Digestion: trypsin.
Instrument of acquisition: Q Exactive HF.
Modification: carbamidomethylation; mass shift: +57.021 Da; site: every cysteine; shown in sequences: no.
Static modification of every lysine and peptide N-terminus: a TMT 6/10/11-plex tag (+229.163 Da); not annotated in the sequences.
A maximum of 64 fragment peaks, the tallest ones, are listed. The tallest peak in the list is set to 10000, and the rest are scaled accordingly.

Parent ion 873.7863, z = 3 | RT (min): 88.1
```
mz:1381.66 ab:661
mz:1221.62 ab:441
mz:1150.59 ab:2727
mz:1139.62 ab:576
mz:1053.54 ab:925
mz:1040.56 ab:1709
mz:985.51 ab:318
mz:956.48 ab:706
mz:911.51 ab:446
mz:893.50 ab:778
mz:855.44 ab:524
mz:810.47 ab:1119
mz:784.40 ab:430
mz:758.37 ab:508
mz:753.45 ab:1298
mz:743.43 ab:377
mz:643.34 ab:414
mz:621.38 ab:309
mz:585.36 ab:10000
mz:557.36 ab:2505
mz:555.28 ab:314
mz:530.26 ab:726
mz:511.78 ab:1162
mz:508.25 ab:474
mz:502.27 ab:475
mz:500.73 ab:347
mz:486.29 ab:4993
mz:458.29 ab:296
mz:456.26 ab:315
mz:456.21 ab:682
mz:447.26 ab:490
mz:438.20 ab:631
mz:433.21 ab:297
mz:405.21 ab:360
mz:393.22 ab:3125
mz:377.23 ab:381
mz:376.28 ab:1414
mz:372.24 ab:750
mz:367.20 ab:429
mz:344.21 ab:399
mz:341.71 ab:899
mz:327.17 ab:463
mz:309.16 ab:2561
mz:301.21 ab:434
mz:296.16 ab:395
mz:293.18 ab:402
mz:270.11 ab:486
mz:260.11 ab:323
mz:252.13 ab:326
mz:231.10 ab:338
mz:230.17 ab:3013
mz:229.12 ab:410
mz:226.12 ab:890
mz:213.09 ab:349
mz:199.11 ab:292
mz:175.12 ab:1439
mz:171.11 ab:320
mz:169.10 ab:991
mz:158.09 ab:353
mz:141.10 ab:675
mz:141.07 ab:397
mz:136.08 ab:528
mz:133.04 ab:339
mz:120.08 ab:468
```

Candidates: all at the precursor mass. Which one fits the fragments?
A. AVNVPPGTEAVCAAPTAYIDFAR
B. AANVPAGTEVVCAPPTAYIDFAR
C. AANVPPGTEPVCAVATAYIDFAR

Chosen: B (AANVPAGTEVVCAPPTAYIDFAR). Count the b and y ions that match: 8 for A, 19 for B and 10 for C.

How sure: 99%
Annotated peaks:
  175.12 y(1)
  393.22 y(3)
  508.25 y(4)
  784.40 y(6)
  855.44 y(7)
  956.48 y(8)
  1053.54 y(9)
  1150.59 y(10)
  1221.62 y(11)
  1381.66 y(12)
  301.21 b(1)
  372.24 b(2)
  486.29 b(3)
  585.36 b(4)
  753.45 b(6)
  810.47 b(7)
  911.51 b(8)
  1040.56 b(9)
  1139.62 b(10)
  158.09 y(1)-NH3
  893.50 b(8)-H2O
  458.29 a(3)
  557.36 a(4)
  141.10 int PA-CO
  169.10 int PA
  171.11 int PT-CO
  199.11 int PT
  213.09 int TE-H2O
  226.12 int PAG
  229.12 int EV
  231.10 int TE
  260.11 int VC
  296.16 int PPT
  327.17 int PAGT
  367.20 int APPT
  433.21 int PTAY
  456.21 int PAGTE
  530.26 int PPTAY
  555.28 int PAGTEV
  643.34 int PPTAYI
  120.08 immonium F
  133.04 immonium C(cam)
  136.08 immonium Y
  230.17 tag ion